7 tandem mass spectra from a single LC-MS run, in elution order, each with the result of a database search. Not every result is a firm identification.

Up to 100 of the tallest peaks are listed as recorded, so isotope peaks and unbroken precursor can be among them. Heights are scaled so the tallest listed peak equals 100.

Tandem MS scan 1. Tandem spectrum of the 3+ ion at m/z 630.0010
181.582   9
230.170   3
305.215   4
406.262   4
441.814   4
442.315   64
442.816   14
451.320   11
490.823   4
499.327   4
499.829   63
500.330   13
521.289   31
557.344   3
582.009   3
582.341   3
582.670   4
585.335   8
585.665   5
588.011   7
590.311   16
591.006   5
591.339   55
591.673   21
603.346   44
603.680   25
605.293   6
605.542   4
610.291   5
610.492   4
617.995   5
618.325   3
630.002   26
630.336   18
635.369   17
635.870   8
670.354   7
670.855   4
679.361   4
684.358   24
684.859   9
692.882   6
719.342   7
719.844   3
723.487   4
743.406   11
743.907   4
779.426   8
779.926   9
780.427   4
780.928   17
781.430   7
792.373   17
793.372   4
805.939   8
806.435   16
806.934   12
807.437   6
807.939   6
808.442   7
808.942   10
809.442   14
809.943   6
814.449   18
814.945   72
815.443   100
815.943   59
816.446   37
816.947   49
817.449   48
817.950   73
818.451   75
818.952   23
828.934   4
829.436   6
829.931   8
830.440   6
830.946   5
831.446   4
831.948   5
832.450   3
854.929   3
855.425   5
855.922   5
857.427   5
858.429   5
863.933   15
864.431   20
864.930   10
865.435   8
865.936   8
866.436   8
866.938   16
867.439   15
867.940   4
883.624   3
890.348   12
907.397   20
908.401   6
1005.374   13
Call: [TMTpro]-TDS[Phospho]SDDK[TMTpro]K[TMTpro]
Reliability: fairly confident, 85%
Other candidates: [TMTpro]-TDSS[Phospho]DDK[TMTpro]K[TMTpro] [doubtful, 15%]
Explained intensity: 28% | Protein: MATH and LRR domain-containing protein PFE0570w (PFE0570w, Q8I3Z1) | Residues: 4049-4056
Peak assignments, assuming the first: 305.215 [cleaved tag] | 406.262 [b1] | 442.315 [y2++] | 442.816 [y2++ iso1] | 451.320 [y1] | 490.823 [y3-H2O++] | 499.829 [y3++] | 500.330 [y3++ iso1] | 521.289 [b2] | 557.344 [y4++] | 590.311 [b3-H3PO4] | 630.002 [precursor+++] | 630.336 [precursor+++ iso1] | 635.369 [y6-H3PO4++] | 635.870 [y6-H3PO4++ iso1] | 670.354 [b7-H3PO4++] | 670.855 [b7-H3PO4++ iso1] | 684.358 [y6++] | 684.859 [y6++ iso1] | 692.882 [y7-H3PO4++] | 719.342 [b7++] | 719.844 [b7++ iso1] | 792.373 [b5-H3PO4] | 793.372 [b5-H3PO4 iso1] | 883.624 [y2] | 890.348 [b5] | 907.397 [b6-H3PO4] | 908.401 [b6-H3PO4 iso1] | 1005.374 [b6]

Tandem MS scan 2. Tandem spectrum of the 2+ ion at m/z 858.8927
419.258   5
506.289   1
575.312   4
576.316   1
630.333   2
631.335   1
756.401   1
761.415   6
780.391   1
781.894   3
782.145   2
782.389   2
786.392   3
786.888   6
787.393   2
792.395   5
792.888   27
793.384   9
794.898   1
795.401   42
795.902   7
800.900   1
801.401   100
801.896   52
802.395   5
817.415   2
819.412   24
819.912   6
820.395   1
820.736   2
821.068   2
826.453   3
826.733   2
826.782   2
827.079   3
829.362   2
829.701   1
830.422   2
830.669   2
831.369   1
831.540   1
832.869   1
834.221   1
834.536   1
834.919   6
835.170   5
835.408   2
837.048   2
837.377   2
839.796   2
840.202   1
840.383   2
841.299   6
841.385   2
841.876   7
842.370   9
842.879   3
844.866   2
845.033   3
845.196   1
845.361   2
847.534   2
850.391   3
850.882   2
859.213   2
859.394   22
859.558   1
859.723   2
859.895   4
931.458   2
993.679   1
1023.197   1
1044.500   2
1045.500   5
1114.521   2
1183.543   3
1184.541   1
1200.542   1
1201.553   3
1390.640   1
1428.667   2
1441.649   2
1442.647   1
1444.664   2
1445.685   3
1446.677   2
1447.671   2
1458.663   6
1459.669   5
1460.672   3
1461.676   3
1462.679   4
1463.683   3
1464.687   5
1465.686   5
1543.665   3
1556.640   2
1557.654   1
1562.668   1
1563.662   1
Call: [TMTpro]-NSS[Phospho]NNWNNNIR
Reliability: fairly confident, 85%
Explained intensity: 3% | Protein: TOM1-like protein, putative (PF3D7_1307700, Q8IEN8) | Residues: 33-43
Peak assignments: 419.258 [b1] | 506.289 [b2] | 575.312 [b3-H3PO4] | 576.316 [b3-H3PO4 iso1] | 630.333 [y5] | 631.335 [y5 iso1] | 1044.500 [y8]

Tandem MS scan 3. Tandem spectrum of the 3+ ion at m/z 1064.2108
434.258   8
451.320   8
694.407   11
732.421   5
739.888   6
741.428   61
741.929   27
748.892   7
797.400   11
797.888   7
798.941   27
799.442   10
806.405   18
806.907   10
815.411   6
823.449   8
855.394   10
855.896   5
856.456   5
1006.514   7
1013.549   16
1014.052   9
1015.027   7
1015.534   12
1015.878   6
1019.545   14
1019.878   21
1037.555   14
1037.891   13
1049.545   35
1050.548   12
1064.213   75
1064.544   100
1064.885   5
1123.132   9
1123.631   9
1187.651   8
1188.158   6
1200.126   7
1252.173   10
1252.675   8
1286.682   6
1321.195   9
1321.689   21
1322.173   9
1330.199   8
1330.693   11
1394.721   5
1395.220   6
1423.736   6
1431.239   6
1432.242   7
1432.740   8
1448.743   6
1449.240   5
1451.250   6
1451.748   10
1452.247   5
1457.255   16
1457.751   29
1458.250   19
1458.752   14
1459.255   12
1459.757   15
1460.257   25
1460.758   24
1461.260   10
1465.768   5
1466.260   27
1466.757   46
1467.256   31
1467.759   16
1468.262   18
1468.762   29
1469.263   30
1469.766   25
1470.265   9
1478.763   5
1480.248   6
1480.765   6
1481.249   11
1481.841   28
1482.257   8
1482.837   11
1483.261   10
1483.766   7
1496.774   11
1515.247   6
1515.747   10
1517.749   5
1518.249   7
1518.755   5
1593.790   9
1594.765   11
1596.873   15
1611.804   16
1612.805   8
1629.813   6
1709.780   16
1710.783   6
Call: [TMTpro]-ESS[Phospho]EETK[TMTpro]DDK[TMTpro]PEENEK[TMTpro]
Reliability: confident, 98%
Explained intensity: 46%
Peak assignments: 434.258 [b1] | 451.320 [y1] | 694.407 [y3] | 732.421 [y7-H2O++] | 741.428 [y7++] | 741.929 [y7++ iso1] | 748.892 [b8-H3PO4++] | 798.941 [y8++] | 799.442 [y8++ iso1] | 806.405 [b9-H3PO4++] | 806.907 [b9-H3PO4++ iso1] | 823.449 [y4] | 855.394 [b9++] | 855.896 [b9++ iso1] | 856.456 [y9++] | 1049.545 [y6] | 1050.548 [y6 iso1] | 1064.213 [precursor+++] | 1064.544 [precursor+++ iso1] | 1064.885 [precursor+++ iso2] | 1123.132 [y11++] | 1123.631 [y11++ iso1] | 1187.651 [y12++] | 1188.158 [y12++ iso1] | 1200.126 [b13-H3PO4++] | 1252.173 [y13++] | 1252.675 [y13++ iso1] | 1286.682 [y14-H3PO4++] | 1330.199 [y15-H3PO4++] | 1330.693 [y15-H3PO4++ iso1] | 1481.841 [y7] | 1482.837 [y7 iso1] | 1496.774 [b8-H3PO4] | 1594.765 [b8] | 1596.873 [y8] | 1611.804 [b9-H3PO4] | 1612.805 [b9-H3PO4 iso1] | 1709.780 [b9] | 1710.783 [b9 iso1]

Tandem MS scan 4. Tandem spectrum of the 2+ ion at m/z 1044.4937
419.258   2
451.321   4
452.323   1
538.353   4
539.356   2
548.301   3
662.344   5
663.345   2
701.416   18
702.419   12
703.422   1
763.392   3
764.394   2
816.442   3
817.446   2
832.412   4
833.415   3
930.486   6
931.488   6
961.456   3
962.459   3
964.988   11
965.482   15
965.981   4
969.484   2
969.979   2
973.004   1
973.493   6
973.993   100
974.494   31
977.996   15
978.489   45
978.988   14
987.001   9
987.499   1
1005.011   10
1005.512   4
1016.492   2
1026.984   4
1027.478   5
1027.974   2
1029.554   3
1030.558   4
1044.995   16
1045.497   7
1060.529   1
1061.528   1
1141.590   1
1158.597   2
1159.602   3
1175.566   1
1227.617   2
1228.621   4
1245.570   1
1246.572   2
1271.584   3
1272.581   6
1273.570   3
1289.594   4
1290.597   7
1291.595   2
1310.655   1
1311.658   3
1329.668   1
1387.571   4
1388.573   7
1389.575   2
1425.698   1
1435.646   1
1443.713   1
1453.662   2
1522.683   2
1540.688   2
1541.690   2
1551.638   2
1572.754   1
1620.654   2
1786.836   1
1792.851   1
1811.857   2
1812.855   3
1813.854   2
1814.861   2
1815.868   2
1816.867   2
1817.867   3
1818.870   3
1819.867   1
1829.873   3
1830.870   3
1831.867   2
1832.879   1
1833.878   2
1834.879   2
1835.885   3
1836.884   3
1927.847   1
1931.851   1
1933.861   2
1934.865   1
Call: [TMTpro]-NENTS[Phospho]EVNDYSK[TMTpro]
Reliability: confident, 99%
Explained intensity: 21% | Protein: CUGBP Elav-like family member 1 (PF3D7_1359400, Q8IDB7) | Residues: 26-37
Peak assignments: 419.258 [b1] | 451.321 [y1] | 452.323 [y1 iso1] | 538.353 [y2] | 539.356 [y2 iso1] | 548.301 [b2] | 662.344 [b3] | 663.345 [b3 iso1] | 701.416 [y3] | 702.419 [y3 iso1] | 703.422 [y3 iso2] | 763.392 [b4] | 764.394 [b4 iso1] | 816.442 [y4] | 817.446 [y4 iso1] | 832.412 [b5-H3PO4] | 833.415 [b5-H3PO4 iso1] | 930.486 [y5] | 931.488 [y5 iso1] | 961.456 [b6-H3PO4] | 962.459 [b6-H3PO4 iso1] | 1029.554 [y6] | 1060.529 [b7-H3PO4] | 1061.528 [b7-H3PO4 iso1] | 1158.597 [y7] | 1227.617 [y8-H3PO4] | 1289.594 [b9-H3PO4] | 1387.571 [b9] | 1522.683 [y10-H2O] | 1540.688 [y10] | 1541.690 [y10 iso1] | 1620.654 [b11-NH3]

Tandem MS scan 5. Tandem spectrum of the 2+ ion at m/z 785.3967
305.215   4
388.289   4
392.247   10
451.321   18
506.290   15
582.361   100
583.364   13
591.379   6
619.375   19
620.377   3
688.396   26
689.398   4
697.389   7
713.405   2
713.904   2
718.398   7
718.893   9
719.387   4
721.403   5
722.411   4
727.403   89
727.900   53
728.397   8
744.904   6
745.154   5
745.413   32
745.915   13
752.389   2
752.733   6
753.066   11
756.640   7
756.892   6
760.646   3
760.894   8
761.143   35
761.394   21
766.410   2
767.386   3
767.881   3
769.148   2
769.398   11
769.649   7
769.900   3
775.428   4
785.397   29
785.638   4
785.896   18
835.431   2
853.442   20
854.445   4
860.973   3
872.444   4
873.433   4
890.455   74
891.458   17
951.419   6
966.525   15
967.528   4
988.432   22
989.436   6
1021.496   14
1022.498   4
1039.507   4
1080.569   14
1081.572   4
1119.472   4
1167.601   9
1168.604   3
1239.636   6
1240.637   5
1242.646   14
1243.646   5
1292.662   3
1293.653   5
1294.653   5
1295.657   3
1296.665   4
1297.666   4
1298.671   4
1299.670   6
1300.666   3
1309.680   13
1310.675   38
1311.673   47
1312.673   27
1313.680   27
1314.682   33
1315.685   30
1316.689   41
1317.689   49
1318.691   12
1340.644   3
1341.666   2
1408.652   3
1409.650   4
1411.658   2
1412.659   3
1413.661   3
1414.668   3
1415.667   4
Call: [TMTpro]-SNIS[Phospho]SDMK[TMTpro]
Reliability: leaning, 80%
Other candidates: [TMTpro]-SNISS[Phospho]DMK[TMTpro] [doubtful, 15%]
Protein: GYF domain-containing protein (PF3D7_0604500, C6KSP3) | Residues: 395-402
Peak assignments, assuming the first: 305.215 [cleaved tag] | 392.247 [b1] | 451.321 [y1] | 506.290 [b2] | 582.361 [y2] | 583.364 [y2 iso1] | 591.379 [a3] | 619.375 [b3] | 620.377 [b3 iso1] | 688.396 [b4-H3PO4] | 689.398 [b4-H3PO4 iso1] | 697.389 [y3] | 766.410 [y4-H2O] | 775.428 [b5-H3PO4] | 785.397 [precursor++] | 785.896 [precursor++ iso1] | 853.442 [y5-H3PO4] | 854.445 [y5-H3PO4 iso1] | 890.455 [b6-H3PO4] | 891.458 [b6-H3PO4 iso1] | 951.419 [y5] | 966.525 [y6-H3PO4] | 967.528 [y6-H3PO4 iso1] | 988.432 [b6] | 989.436 [b6 iso1] | 1021.496 [b7-H3PO4] | 1022.498 [b7-H3PO4 iso1] | 1080.569 [y7-H3PO4] | 1081.572 [y7-H3PO4 iso1] | 1119.472 [b7]

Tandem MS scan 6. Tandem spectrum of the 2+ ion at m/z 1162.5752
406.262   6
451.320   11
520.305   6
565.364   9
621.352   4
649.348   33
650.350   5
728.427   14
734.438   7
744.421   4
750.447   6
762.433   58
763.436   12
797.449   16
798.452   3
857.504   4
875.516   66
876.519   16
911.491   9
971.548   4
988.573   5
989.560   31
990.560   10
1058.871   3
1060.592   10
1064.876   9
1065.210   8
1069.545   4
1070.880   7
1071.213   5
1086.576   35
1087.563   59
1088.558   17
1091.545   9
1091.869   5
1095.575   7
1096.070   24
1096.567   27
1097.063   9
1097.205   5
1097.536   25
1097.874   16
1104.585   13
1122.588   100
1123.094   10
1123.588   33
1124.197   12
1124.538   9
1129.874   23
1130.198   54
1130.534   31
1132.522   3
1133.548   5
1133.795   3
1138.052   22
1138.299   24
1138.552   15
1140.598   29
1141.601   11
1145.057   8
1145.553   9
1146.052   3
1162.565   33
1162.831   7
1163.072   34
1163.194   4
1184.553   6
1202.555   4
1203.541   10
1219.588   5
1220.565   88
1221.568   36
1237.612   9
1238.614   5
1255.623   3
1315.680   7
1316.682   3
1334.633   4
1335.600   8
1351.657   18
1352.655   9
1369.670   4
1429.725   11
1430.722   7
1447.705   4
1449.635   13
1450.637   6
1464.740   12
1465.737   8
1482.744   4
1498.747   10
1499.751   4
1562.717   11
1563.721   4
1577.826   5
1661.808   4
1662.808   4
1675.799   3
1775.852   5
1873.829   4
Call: [TMTpro]-TNEIINDPNNS[Phospho]YNK[TMTpro]
Reliability: confident, 99%
Explained intensity: 61% | Protein: Uncharacterized protein (PF3D7_1215400, Q8I5Q2) | Residues: 461-474
Peak assignments: 406.262 [b1] | 451.320 [y1] | 520.305 [b2] | 565.364 [y2] | 621.352 [a3] | 649.348 [b3] | 650.350 [b3 iso1] | 728.427 [y3] | 734.438 [a4] | 744.421 [b4-H2O] | 762.433 [b4] | 763.436 [b4 iso1] | 797.449 [y4-H3PO4] | 798.452 [y4-H3PO4 iso1] | 857.504 [b5-H2O] | 875.516 [b5] | 876.519 [b5 iso1] | 911.491 [y5-H3PO4] | 971.548 [b6-H2O] | 989.560 [b6] | 990.560 [b6 iso1] | 1086.576 [b7-H2O] | 1087.563 [b7-NH3] | 1088.558 [b7-NH3 iso1] | 1104.585 [b7] | 1122.588 [y7-H3PO4] | 1123.588 [y7-H3PO4 iso1] | 1202.555 [y7-H2O] | 1203.541 [y7-NH3] | 1220.565 [y7] | 1221.568 [y7 iso1] | 1237.612 [y8-H3PO4] | 1238.614 [y8-H3PO4 iso1] | 1315.680 [b9] | 1316.682 [b9 iso1] | 1335.600 [y8] | 1351.657 [y9-H3PO4] | 1352.655 [y9-H3PO4 iso1] | 1429.725 [b10] | 1430.722 [b10 iso1] | 1449.635 [y9] | 1450.637 [y9 iso1] | 1464.740 [y10-H3PO4] | 1465.737 [y10-H3PO4 iso1] | 1498.747 [b11-H3PO4] | 1499.751 [b11-H3PO4 iso1] | 1562.717 [y10] | 1563.721 [y10 iso1] | 1577.826 [y11-H3PO4] | 1661.808 [b12-H3PO4] | 1662.808 [b12-H3PO4 iso1] | 1675.799 [y11] | 1775.852 [b13-H3PO4] | 1873.829 [b13]

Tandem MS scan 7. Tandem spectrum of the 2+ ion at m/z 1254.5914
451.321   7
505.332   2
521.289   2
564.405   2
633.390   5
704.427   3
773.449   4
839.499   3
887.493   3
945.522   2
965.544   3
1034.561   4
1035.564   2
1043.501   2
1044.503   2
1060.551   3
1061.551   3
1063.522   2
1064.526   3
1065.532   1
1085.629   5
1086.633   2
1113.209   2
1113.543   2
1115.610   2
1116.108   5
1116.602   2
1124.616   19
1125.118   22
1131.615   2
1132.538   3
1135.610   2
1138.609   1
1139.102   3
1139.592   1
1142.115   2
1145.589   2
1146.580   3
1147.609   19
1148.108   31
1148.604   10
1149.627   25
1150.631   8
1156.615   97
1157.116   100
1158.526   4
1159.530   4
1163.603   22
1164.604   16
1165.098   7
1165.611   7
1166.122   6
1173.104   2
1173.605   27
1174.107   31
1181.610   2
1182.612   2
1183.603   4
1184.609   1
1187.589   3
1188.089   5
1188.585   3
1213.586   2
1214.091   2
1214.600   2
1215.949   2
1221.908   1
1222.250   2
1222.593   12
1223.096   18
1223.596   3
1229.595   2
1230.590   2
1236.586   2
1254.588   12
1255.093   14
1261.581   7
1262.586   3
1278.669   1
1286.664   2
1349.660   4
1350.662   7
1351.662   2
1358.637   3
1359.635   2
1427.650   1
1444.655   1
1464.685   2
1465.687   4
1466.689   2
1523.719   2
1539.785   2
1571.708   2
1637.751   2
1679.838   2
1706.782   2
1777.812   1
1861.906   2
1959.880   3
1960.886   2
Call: [TMTpro]-SIQAS[Phospho]NFEPSGS[Phospho]M[Oxidation]QLK[TMTpro]
Reliability: confident, 98%
Explained intensity: 31% | Protein: Inner membrane complex protein 1c, putative (PF3D7_1003600, Q8IK01) | Residues: 248-263
Peak assignments: 451.321 [y1] | 505.332 [b2] | 564.405 [y2] | 633.390 [b3] | 704.427 [b4] | 773.449 [b5-H3PO4] | 839.499 [y4] | 887.493 [b6-H3PO4] | 965.544 [y6-H3PO4] | 1034.561 [b7-H3PO4] | 1035.564 [b7-H3PO4 iso1] | 1063.522 [y6] | 1132.538 [b7] | 1149.627 [y8-H3PO4] | 1150.631 [y8-H3PO4 iso1] | 1163.603 [b8-H3PO4] | 1164.604 [b8-H3PO4 iso1] | 1165.611 [b8-H3PO4 iso2] | 1183.603 [y8-CH4SO] | 1184.609 [y8-CH4SO iso1] | 1222.593 [precursor-CH4SO++] | 1223.096 [precursor-CH4SO++ iso1] | 1223.596 [precursor-CH4SO++ iso2] | 1229.595 [y8-H2O] | 1230.590 [y8-H2O iso1] | 1254.588 [precursor++] | 1255.093 [precursor++ iso1] | 1261.581 [b8] | 1262.586 [b8 iso1] | 1278.669 [y9-H3PO4] | 1358.637 [b9] | 1359.635 [b9 iso1] | 1427.650 [b10-H2O] | 1523.719 [y10] | 1539.785 [y11-H3PO4] | 1571.708 [b12-H3PO4] | 1637.751 [y11] | 1706.782 [y12-H3PO4] | 1777.812 [y13-H3PO4] | 1959.880 [b15-H3PO4] | 1960.886 [b15-H3PO4 iso1]

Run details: Source organism: Plasmodium falciparum 3D7. The study examines how stimulation loop phosphorylation (T695) and cGMP binding regulate the Plasmodium falciparum cGMP-dependent protein kinase PKG during egress. Schizonts from a PKG-GFP control line and rapamycin-treated T695A and T695E mutant lines were synchronised with compound 2, released for 15 minutes, and profiled by TMTpro 18-plex phosphoproteomics. All conditions are mixed in each run. Enzyme used for proteolysis: trypsin. Acquired on Orbitrap Eclipse with CID.